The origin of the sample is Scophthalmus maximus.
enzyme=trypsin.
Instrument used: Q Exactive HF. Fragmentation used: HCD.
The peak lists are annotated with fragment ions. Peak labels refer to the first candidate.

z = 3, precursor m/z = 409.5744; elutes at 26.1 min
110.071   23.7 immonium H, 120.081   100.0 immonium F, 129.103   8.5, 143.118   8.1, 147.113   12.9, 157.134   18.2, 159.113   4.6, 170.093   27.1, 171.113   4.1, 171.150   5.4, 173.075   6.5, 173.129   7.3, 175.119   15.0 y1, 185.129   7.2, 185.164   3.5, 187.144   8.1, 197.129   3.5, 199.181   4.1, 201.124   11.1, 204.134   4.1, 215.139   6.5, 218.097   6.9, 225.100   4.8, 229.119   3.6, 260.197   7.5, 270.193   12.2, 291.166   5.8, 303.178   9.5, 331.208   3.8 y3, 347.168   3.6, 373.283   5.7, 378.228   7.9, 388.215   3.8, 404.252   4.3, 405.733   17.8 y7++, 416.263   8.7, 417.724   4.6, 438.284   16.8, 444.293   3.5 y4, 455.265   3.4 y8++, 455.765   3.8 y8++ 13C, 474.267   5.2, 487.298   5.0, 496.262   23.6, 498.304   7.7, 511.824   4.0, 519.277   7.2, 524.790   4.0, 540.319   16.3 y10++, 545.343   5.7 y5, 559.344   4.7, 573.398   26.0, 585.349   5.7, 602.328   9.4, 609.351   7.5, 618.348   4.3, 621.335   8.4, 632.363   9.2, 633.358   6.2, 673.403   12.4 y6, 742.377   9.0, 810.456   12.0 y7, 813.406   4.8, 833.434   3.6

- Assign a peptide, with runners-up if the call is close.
  FGIVHQTLGVR
Certainty: 90%
Competing matches: nothing close
Looks chimeric with: IRDLEDALQR (3+, m/z 410.23): b2 270.193, y2 303.178, y3 416.263, y4 487.298, b4 498.304, y5 602.328, b6 742.377, b7 813.406